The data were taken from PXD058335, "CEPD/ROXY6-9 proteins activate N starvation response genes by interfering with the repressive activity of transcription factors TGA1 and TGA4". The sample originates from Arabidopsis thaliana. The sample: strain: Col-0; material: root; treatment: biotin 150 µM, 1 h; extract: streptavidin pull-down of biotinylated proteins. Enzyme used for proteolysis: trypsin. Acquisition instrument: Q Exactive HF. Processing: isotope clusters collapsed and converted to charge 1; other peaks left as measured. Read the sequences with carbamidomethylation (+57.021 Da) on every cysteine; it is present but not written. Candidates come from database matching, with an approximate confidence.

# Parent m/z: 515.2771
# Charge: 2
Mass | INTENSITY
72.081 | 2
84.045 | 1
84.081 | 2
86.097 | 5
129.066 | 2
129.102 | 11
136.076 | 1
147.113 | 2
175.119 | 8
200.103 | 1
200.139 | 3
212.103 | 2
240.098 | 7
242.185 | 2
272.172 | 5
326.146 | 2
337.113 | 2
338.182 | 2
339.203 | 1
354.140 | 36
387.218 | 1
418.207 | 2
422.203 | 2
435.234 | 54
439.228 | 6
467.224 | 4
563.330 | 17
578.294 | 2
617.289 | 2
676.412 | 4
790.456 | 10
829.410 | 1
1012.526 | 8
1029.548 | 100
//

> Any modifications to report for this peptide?
Yes; cyclisation to pyroglutamate on the N-terminus.

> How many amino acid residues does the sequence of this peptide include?
The peptide has 8 residues.

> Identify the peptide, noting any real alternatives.
1) (pyro)-QQNLKPYR: 99%

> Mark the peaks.
precursor (1029.548); y3 (435.234); b3 (354.140); y4 (563.330); y6 (790.456); y1 (175.119); b2 (240.098); a4 (439.228); imm L/I (86.097); b4 (467.224); y5 (676.412); int. LK (242.185); a2 (212.103); b3-NH3 (337.113); y2 (338.182); b5-NH3 (578.294); y3-NH3 (418.207); imm K-NH3 (84.081); a3 (326.146); y6-NH3 2+ (387.218); a1 (84.045); imm Y (136.076)

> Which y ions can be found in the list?
y1, y2, y3, y4, y5 and y6.